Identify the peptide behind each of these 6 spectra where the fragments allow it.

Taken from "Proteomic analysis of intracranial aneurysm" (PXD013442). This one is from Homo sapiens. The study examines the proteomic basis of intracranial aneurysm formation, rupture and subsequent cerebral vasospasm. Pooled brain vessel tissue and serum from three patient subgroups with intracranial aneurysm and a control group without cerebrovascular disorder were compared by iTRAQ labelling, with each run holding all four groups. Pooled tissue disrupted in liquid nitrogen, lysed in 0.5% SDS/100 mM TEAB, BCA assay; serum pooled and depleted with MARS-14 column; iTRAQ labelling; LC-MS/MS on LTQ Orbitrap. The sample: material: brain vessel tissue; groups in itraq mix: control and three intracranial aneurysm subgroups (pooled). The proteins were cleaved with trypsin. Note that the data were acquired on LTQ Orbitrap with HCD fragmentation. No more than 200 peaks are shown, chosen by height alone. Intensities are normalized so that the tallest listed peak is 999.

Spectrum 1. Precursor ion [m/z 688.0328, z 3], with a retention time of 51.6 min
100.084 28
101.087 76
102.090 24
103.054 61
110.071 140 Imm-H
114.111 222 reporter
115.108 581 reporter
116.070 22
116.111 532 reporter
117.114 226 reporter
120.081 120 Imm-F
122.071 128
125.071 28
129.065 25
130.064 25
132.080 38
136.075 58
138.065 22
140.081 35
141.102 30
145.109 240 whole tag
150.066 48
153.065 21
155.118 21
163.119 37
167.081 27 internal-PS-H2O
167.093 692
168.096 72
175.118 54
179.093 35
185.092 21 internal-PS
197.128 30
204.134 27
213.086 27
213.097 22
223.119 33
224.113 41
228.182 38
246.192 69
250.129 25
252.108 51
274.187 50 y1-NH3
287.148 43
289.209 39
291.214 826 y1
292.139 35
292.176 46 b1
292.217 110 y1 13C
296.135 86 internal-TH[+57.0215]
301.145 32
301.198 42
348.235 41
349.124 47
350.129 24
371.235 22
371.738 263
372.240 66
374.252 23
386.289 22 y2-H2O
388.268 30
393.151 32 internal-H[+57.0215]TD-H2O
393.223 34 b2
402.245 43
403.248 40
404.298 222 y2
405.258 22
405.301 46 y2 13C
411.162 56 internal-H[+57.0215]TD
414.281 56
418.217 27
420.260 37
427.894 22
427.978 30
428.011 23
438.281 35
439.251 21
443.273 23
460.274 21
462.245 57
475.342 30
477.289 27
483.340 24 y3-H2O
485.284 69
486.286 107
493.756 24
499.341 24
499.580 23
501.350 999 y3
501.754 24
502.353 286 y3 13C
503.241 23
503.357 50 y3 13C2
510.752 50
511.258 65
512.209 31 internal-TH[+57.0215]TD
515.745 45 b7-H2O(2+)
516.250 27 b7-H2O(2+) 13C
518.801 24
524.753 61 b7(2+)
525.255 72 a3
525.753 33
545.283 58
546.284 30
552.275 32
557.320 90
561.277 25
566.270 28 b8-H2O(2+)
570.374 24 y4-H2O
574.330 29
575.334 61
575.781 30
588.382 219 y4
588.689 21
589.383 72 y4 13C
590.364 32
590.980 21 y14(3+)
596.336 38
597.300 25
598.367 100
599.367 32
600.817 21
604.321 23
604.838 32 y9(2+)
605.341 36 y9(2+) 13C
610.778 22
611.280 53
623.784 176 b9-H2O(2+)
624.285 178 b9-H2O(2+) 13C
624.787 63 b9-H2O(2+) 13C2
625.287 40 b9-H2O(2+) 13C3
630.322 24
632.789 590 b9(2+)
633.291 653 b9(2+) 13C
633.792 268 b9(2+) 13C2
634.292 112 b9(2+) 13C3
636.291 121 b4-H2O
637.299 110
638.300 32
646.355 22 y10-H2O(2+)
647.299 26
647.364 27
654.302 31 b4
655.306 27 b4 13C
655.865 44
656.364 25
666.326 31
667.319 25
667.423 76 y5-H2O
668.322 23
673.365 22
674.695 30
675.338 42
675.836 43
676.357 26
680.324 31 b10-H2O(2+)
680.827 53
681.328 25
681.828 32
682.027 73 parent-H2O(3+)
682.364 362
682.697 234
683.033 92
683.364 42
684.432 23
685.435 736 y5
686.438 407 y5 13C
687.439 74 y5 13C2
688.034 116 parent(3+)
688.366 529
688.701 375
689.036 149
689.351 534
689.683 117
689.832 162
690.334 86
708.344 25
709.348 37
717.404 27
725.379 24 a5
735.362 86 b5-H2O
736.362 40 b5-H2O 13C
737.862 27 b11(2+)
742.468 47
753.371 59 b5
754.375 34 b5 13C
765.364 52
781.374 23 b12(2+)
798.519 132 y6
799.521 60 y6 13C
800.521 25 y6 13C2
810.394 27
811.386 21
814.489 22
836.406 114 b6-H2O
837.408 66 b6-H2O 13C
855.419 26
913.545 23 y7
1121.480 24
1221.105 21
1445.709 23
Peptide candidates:
#1 [+144.1021]-FTC[+57.0215]TVTH[+57.0215]TDLPSPLK[+144.1021], 90%

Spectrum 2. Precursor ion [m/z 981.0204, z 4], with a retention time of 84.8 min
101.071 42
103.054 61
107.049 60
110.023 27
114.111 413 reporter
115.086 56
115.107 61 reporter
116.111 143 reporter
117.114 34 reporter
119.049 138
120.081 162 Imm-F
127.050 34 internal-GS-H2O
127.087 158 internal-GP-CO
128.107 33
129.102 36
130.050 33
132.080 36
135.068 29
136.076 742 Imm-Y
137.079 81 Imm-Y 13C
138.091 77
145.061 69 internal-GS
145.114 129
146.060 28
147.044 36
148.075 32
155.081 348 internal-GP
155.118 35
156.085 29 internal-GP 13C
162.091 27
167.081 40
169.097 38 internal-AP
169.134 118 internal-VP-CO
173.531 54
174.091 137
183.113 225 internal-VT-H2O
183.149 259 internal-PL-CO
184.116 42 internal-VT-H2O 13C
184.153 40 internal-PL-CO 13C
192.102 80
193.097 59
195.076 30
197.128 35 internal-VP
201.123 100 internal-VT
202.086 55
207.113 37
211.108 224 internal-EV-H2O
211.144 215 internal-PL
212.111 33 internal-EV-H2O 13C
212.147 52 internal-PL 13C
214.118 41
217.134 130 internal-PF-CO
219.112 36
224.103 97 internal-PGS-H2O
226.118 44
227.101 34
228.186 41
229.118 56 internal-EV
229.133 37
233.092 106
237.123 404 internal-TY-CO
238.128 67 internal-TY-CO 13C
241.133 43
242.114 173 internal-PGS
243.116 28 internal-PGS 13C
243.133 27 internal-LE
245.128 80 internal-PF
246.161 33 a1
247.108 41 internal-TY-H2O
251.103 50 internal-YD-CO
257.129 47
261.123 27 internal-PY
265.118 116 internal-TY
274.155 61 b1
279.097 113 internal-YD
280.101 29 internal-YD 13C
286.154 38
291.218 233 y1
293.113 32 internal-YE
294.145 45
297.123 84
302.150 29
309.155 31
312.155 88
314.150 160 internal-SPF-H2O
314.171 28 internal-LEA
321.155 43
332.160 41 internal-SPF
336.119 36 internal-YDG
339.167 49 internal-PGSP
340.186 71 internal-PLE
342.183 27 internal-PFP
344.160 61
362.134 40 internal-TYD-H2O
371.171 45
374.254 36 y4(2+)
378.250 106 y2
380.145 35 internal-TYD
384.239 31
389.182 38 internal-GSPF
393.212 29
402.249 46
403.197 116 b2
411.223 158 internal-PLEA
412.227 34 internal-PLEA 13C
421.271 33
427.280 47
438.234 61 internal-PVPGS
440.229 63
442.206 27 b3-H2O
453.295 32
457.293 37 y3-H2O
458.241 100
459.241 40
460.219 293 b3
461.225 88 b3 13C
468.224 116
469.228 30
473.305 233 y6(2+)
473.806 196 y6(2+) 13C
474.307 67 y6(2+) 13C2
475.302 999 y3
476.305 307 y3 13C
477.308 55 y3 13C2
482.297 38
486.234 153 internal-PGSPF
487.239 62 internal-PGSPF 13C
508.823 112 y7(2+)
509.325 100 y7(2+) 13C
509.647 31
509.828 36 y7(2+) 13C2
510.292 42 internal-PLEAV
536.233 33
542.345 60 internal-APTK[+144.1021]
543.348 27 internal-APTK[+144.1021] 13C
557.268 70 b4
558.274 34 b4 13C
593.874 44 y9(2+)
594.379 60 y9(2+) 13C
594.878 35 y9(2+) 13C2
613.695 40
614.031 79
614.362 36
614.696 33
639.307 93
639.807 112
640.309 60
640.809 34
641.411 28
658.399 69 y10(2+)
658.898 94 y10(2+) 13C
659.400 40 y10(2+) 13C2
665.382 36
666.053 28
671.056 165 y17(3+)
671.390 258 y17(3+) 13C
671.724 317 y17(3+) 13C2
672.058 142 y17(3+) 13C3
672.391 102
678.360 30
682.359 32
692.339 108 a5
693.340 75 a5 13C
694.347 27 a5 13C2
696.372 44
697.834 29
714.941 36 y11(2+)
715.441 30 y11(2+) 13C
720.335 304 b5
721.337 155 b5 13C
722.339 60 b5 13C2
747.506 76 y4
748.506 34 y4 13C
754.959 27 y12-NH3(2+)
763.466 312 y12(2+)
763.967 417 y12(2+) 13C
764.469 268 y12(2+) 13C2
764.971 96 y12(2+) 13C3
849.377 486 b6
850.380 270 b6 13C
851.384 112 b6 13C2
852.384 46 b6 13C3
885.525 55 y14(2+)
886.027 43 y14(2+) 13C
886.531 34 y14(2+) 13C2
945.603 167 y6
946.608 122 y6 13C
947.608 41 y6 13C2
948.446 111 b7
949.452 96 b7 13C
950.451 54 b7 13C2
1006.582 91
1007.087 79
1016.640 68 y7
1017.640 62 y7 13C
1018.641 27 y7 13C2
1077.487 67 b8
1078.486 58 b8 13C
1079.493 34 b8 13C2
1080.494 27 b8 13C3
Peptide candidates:
#1 [+144.1021]-EEGPYEVEVTYDGVPVPGSPFPLEAVAPTK[+144.1021]PSK[+144.1021] via the M+3 peak, 99%

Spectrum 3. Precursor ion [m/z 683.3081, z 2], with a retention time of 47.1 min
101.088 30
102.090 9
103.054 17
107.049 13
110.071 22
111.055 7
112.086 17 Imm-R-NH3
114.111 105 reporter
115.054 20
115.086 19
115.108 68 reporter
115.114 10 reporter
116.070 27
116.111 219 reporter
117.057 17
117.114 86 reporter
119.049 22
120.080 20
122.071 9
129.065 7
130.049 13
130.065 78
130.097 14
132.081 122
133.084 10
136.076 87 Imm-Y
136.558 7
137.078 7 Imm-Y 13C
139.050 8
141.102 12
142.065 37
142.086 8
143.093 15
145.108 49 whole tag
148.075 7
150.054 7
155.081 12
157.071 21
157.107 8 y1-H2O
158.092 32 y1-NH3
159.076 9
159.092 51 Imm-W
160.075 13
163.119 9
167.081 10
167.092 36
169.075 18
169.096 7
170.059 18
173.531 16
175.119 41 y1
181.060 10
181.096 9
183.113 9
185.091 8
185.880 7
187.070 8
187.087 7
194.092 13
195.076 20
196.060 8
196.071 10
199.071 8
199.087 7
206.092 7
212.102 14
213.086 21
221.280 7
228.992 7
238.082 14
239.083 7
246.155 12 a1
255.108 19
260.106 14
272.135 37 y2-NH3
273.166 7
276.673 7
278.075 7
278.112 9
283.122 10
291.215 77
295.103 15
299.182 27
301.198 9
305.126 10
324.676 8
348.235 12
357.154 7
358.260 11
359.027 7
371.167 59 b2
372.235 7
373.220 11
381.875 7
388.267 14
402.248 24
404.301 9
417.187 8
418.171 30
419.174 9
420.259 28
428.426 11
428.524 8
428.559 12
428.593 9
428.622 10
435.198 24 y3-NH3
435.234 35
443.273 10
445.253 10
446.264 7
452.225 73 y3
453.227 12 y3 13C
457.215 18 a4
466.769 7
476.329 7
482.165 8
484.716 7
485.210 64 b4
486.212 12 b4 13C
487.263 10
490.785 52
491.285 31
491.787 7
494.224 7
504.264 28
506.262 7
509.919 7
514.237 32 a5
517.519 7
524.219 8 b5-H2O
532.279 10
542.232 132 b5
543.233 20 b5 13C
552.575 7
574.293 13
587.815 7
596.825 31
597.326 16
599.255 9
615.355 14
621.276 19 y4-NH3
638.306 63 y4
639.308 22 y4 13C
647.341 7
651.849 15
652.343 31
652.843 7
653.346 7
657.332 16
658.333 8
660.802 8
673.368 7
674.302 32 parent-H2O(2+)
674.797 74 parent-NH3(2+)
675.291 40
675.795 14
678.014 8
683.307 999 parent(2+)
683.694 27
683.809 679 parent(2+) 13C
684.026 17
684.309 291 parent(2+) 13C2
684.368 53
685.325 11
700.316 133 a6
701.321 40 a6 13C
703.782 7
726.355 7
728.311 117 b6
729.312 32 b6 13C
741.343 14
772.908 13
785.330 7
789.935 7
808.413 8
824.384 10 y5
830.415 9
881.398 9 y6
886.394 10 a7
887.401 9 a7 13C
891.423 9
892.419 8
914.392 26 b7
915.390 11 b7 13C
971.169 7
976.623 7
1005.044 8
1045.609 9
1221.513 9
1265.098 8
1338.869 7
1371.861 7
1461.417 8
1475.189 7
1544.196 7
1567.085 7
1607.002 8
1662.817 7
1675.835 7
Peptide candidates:
#1 [+144.1021]-ED[-18.0106]GGGWWYNR, 50%
#2 [+144.1021]-E[-18.0106]DGGGWWYNR, 35%
Too few site-determining ions to place the modification firmly.

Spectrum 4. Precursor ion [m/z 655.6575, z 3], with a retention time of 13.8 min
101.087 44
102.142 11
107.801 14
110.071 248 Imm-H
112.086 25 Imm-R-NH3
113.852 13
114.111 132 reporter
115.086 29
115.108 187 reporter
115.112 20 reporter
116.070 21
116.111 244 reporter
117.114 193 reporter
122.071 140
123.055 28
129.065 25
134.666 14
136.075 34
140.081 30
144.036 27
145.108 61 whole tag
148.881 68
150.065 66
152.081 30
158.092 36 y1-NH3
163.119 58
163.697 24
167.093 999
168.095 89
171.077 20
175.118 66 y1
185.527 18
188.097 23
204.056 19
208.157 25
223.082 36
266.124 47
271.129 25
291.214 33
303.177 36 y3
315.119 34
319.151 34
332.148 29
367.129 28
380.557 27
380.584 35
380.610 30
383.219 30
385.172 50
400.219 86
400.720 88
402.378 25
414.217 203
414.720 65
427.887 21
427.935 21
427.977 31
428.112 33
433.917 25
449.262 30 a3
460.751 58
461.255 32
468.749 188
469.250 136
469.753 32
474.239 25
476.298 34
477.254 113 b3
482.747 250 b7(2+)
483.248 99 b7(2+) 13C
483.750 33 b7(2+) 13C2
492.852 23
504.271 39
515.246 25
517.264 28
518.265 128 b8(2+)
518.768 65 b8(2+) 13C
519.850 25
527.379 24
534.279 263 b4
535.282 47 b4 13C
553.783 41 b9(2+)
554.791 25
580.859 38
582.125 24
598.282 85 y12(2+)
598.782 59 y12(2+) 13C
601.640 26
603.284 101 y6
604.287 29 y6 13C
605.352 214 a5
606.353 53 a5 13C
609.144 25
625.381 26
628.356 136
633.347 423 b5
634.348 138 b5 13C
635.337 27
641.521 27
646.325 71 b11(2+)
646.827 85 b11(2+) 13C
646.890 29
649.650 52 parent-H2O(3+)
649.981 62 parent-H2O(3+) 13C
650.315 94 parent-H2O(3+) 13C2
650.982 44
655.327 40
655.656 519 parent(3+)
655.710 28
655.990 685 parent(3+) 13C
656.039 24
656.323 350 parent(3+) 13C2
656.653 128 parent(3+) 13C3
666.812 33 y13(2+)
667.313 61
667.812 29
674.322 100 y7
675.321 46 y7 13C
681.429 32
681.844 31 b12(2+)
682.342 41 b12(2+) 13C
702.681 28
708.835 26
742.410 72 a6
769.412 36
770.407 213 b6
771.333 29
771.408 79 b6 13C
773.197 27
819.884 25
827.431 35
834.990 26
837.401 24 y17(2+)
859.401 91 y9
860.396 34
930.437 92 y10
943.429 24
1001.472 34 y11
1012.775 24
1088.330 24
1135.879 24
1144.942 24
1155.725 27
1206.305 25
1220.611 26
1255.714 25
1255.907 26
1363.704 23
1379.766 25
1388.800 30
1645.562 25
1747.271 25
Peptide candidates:
#1 [+144.1021]-FGQGVHH[+57.0215]AAGQAGNEAGR, 65%
#2 [+144.1021]-FGQGVH[+57.0215]HAAGQAGNEAGR, 10%
Too few site-determining ions to place the modification firmly.

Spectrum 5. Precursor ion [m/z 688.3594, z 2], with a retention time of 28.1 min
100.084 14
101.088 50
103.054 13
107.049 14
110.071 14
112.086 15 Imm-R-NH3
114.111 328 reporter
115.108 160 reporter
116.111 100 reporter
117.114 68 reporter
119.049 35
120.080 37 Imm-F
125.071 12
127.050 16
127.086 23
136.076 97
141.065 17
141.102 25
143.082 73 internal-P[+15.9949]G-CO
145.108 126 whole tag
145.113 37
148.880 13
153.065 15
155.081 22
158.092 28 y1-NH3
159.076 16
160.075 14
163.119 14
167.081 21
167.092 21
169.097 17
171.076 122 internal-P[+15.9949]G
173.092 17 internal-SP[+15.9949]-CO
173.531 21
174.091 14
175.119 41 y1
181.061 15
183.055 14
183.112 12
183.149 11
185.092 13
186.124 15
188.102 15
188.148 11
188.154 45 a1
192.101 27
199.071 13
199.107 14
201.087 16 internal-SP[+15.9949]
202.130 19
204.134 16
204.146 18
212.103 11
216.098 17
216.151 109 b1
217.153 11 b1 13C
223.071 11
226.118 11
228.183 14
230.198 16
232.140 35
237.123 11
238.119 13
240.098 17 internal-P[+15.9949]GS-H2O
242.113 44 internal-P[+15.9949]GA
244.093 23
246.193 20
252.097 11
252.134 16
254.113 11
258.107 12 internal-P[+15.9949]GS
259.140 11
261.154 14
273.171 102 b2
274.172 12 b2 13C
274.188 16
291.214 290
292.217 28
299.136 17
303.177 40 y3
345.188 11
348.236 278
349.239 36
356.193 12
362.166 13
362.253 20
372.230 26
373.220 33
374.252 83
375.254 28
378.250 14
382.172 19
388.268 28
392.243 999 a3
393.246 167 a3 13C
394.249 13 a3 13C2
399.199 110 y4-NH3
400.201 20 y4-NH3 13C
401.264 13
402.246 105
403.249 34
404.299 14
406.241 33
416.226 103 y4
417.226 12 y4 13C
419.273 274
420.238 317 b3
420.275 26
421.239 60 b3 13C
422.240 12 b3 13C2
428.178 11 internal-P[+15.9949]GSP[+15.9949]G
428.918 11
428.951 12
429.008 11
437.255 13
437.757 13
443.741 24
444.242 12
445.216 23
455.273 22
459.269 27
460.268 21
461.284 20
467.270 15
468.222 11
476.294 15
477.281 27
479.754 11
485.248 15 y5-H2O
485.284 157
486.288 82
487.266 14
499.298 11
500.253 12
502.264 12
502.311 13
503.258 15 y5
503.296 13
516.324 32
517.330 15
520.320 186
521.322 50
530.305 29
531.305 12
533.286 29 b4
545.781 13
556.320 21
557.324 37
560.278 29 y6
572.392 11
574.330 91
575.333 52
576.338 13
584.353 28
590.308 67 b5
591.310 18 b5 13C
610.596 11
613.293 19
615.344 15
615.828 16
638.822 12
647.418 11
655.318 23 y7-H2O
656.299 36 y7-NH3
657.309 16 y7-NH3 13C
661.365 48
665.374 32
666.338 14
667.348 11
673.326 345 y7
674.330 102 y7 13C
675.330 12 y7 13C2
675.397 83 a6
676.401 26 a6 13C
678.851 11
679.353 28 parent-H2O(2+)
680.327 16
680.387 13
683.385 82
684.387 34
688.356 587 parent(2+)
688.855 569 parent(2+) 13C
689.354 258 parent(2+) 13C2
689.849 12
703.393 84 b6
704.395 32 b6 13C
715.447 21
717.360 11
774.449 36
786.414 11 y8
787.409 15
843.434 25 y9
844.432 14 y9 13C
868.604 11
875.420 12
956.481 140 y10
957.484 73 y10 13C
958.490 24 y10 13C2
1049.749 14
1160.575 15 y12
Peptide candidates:
#1 [+144.1021]-AGFP[+15.9949]GLP[+15.9949]GSP[+15.9949]GAR, 90%

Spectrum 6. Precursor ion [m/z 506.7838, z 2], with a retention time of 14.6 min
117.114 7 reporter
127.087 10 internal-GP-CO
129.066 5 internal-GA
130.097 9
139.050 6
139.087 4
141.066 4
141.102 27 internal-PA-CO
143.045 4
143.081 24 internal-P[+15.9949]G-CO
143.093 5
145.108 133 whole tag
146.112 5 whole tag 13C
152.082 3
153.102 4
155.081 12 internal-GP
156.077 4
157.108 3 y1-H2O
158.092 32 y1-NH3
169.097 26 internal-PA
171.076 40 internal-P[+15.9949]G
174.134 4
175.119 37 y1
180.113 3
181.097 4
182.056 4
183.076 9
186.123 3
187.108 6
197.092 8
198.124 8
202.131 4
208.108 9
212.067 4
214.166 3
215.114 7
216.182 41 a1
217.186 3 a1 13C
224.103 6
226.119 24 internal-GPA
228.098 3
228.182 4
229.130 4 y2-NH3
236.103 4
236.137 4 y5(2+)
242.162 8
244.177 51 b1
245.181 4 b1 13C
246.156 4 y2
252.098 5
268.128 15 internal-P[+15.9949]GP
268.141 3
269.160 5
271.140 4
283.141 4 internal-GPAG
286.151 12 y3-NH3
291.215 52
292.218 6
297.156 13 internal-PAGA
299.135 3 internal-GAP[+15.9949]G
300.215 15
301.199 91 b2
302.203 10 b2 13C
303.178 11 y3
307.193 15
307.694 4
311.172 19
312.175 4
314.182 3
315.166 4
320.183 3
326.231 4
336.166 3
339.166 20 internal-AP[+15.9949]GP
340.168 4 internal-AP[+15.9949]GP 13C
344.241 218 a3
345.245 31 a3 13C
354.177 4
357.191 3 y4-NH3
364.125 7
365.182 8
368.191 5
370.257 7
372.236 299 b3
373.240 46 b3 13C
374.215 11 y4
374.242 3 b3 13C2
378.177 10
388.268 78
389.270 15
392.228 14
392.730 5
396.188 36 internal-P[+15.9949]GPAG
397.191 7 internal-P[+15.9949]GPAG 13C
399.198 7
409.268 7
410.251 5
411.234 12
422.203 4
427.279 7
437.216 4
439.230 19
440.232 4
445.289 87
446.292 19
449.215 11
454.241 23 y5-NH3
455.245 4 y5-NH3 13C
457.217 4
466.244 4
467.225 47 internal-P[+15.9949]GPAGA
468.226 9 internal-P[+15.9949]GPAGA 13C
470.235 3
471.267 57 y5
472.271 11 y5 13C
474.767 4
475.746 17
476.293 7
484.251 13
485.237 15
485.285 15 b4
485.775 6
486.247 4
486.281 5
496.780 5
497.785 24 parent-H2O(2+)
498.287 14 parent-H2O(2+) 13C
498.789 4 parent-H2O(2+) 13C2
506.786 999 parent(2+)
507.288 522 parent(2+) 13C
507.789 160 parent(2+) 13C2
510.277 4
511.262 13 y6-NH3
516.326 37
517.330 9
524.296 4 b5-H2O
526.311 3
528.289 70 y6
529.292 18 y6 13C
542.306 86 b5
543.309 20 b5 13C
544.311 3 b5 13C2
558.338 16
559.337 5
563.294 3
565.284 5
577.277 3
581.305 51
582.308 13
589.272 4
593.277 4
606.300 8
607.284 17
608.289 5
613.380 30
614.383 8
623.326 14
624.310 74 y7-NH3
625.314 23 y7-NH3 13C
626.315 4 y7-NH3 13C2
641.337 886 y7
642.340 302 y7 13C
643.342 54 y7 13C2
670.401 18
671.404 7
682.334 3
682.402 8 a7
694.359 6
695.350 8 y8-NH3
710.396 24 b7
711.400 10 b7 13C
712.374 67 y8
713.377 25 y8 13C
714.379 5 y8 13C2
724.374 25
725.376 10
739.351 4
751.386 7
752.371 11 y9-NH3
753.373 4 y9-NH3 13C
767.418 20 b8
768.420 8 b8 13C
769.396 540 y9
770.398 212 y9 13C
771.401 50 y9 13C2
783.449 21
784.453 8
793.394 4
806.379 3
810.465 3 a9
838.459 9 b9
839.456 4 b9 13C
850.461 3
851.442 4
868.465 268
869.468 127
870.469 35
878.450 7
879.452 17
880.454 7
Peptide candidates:
#1 [+144.1021]-VGAP[+15.9949]GPAGAR, 90%